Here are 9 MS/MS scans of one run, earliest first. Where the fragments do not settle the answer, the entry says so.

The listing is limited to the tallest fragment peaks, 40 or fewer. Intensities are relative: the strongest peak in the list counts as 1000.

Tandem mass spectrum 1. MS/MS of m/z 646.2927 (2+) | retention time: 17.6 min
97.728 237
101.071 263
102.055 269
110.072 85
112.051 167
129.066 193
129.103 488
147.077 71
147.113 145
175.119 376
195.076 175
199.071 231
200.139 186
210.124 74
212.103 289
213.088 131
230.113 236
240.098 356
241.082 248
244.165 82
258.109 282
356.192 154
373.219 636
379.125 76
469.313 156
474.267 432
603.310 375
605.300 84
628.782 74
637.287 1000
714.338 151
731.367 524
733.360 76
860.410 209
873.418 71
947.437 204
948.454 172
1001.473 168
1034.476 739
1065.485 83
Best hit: QESSEQETPTR
Probability correct: 0.99
Other contenders: none
Peak assignments:
101.071 → a1
102.055 → imm(E)
175.119 → y1
230.113 → a2
240.098 → b2-18
241.082 → b2-17
258.109 → b2
356.192 → y3-17
373.219 → y3
474.267 → y4
603.310 → y5
637.287 → parent-18^2
714.338 → y6-17
731.367 → y6
860.410 → y7
947.437 → y8
1034.476 → y9

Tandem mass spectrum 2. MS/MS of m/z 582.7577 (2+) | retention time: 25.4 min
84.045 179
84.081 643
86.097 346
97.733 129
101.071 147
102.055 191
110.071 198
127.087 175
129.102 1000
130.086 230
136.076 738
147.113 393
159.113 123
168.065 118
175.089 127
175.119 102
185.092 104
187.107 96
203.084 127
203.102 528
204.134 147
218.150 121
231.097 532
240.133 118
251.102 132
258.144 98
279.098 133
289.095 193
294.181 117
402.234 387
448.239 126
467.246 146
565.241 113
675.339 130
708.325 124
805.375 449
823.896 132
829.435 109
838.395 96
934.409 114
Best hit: TEEPMETEAK
Probability correct: 0.99
Other contenders: none
Peak assignments:
84.045 → imm(E-18)
84.081 → imm(K-17)
102.055 → imm(E)
129.102 → y1-18
130.086 → y1-17
147.113 → y1
203.102 → a2
218.150 → y2
231.097 → b2
448.239 → y4
708.325 → y6
805.375 → y7
934.409 → y8

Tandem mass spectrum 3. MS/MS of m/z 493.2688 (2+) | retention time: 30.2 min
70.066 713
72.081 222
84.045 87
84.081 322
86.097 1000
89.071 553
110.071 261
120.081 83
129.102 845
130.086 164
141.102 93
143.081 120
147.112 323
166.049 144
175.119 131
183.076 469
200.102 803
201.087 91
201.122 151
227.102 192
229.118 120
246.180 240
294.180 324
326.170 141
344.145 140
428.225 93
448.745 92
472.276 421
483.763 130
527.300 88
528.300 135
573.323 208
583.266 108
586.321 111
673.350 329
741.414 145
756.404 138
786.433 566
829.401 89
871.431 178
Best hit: AQLSNPEVK
Probability correct: 0.99
Other contenders: none
Peak assignments:
70.066 → imm(P)
72.081 → imm(V)
84.045 → imm(E-18)
84.081 → imm(K-17)
86.097 → imm(L/I)
129.102 → y1-18
130.086 → y1-17
147.112 → y1
183.076 → b2-17
200.102 → b2
201.122 → int LS
227.102 → int PE
229.118 → int EV
246.180 → y2
326.170 → int PEV
448.745 → y8-18^2
472.276 → y4
586.321 → y5
673.350 → y6
786.433 → y7

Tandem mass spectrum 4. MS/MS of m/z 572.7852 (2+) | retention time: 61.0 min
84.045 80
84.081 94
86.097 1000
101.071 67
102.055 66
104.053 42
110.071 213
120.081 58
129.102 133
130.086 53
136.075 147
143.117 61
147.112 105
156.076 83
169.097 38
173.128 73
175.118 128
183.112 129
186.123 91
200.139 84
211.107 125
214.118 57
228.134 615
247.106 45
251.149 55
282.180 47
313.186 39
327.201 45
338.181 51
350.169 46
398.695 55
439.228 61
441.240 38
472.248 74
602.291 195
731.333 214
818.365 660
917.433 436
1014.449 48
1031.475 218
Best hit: INVSEYTYR
Probability correct: 0.99
Other contenders: none
Peak assignments:
84.045 → imm(E-18)
86.097 → imm(L/I)
102.055 → imm(E)
136.075 → imm(Y)
175.118 → y1
186.123 → int NV-28
200.139 → a2
211.107 → b2-17
214.118 → int NV
228.134 → b2
327.201 → b3
338.181 → y2
439.228 → y3
602.291 → y4
731.333 → y5
818.365 → y6
917.433 → y7
1014.449 → y8-17
1031.475 → y8

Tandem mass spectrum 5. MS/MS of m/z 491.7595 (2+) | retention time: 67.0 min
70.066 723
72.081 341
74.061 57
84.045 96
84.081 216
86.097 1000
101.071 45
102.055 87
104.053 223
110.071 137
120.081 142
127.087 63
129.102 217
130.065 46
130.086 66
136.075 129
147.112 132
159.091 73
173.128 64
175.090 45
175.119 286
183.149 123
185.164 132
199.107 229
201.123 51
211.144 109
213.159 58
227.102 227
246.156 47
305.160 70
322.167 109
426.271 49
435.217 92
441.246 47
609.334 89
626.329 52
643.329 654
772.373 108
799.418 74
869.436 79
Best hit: LPEPNWAR
Probability correct: 0.99
Other contenders: none
Peak assignments:
70.066 → imm(P)
84.045 → imm(E-18)
86.097 → imm(L/I)
102.055 → imm(E)
159.091 → imm(W)
175.119 → y1
183.149 → a2
199.107 → int PE-28
211.144 → b2
227.102 → int PE
246.156 → y2
322.167 → y5^2
435.217 → y7^2
643.329 → y5
772.373 → y6

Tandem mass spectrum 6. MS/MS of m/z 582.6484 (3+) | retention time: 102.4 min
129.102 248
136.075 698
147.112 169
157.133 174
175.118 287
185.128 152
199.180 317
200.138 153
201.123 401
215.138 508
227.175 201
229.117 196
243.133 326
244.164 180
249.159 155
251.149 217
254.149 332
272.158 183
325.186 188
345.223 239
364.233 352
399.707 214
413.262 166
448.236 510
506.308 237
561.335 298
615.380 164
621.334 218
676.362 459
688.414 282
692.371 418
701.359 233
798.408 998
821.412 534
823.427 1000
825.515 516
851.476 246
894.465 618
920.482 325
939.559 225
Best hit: IHLPLNYPPGSPDLGR
Probability correct: 0.99
Other contenders: none
Peak assignments:
136.075 → imm(Y)
175.118 → y1
251.149 → b2
325.186 → int PLN
345.223 → y3
364.233 → b3
399.707 → y8^2
448.236 → y9^2
688.414 → b6
701.359 → y7
798.408 → y8
851.476 → b7

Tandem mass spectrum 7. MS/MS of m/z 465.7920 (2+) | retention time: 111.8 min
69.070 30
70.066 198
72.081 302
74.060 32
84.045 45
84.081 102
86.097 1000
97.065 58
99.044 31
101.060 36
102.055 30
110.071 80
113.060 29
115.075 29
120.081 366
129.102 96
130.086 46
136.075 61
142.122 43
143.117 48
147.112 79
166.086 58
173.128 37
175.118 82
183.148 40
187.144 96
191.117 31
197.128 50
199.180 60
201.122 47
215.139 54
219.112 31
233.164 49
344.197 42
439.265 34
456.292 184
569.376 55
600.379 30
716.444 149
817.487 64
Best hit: ITFLPLAR
Probability correct: 0.99
Other contenders: none
Peak assignments:
70.066 → imm(P)
74.060 → imm(T)
86.097 → imm(L/I)
120.081 → imm(F)
175.118 → y1
187.144 → a2
197.128 → b2-18
215.139 → b2
344.197 → b3-18
439.265 → y4-17
456.292 → y4
569.376 → y5
716.444 → y6
817.487 → y7

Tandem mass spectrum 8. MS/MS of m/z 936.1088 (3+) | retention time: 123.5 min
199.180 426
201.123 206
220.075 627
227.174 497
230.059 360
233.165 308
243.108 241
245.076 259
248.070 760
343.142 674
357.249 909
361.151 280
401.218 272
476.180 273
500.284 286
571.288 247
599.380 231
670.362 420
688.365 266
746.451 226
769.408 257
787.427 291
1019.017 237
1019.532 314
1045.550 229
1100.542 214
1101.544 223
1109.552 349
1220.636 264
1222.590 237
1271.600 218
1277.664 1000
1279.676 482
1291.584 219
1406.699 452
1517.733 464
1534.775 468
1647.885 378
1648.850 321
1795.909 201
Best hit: ILFYDSEQDKEQSNPYM[Oxidation]VLDIDK
Probability correct: 0.60
Other contenders: none
Peak assignments:
199.180 → a2
227.174 → b2
1045.550 → y9-64
1109.552 → y9

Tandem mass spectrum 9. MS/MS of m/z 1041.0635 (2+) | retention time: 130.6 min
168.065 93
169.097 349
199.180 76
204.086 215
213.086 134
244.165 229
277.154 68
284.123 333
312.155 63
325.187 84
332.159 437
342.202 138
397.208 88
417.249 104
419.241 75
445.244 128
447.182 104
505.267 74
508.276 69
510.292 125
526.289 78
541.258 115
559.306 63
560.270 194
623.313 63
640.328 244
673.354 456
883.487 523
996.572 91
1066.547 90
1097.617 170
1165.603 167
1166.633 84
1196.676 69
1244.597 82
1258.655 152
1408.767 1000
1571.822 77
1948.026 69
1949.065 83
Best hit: ILDPAYPDVTLPLNSEVPK
Probability correct: 0.99
Other contenders: none
Peak assignments:
169.097 → int PA
199.180 → a2
213.086 → int DP
244.165 → y2
284.123 → int DPA
312.155 → int PDV
325.187 → int PLN
332.159 → int PAY
342.202 → b3
397.208 → int LDPA
510.292 → b5
526.289 → int PDVTL
541.258 → int PLNSE
559.306 → y5
640.328 → int PLNSEV
673.354 → b6
883.487 → y8
996.572 → y9
1097.617 → y10
1196.676 → y11
1408.767 → b13
1571.822 → y14

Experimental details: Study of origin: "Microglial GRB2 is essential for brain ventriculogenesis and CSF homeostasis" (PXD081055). Source species: Mus musculus. Recorded for this sample: material: whole brain; genotype: microglia-specific Grb2 knockout (Cx3cr1-Cre Grb2 fl/fl); health: hydrocephalus. Proteolysis was carried out with trypsin. Measured on Q Exactive Plus (HCD).